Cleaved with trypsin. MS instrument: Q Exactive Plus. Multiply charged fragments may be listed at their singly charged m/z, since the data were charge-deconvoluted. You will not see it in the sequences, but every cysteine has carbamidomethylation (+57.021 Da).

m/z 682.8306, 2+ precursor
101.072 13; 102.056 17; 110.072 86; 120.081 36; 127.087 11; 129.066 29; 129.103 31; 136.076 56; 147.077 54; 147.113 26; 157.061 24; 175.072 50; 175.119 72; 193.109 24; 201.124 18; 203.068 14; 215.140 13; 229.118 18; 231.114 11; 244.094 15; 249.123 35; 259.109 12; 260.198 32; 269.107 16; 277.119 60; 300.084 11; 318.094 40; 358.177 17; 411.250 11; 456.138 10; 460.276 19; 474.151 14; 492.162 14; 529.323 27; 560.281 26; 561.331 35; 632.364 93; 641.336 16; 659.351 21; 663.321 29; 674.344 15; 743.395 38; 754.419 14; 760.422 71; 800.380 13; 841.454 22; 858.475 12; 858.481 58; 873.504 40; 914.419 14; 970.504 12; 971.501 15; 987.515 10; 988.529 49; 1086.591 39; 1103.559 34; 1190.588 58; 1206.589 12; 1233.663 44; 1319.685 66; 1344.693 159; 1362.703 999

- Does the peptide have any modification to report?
  None to report.

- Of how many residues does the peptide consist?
  13 residues in total.

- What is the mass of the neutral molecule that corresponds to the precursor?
  By the relation M = (m/z − 1.00728) × 2, M is 1363.647 Da.

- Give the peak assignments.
  - Q immonium, 101.072
- E immonium, 102.056
- y1-H2O, 129.103
- a2, 147.077
- y1, 147.113
- b2-H2O, 157.061
- b2, 175.072
- b3-H2O, 244.094
- y2, 260.198
- SDD-H2O internal, 300.084
- SDD internal, 318.094
- y4, 460.276
- b5-H2O, 474.151
- b5, 492.162
- y5, 561.331
- y6, 632.364
- y7-NH3, 743.395
- y7, 760.422
- y8, 873.504
- y9-NH3, 971.501
- y9, 988.529
- y10, 1103.559
- y11, 1190.588

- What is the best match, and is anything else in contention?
  SSSDDLQATAELK (99%)

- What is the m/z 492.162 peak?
  Assignment for m/z 492.162: b5, i.e. the first 5 residues (SSSDD), charge 1+.

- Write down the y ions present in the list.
  y1, y2, y4, y5, y6, y7, y8, y9, y10 and y11.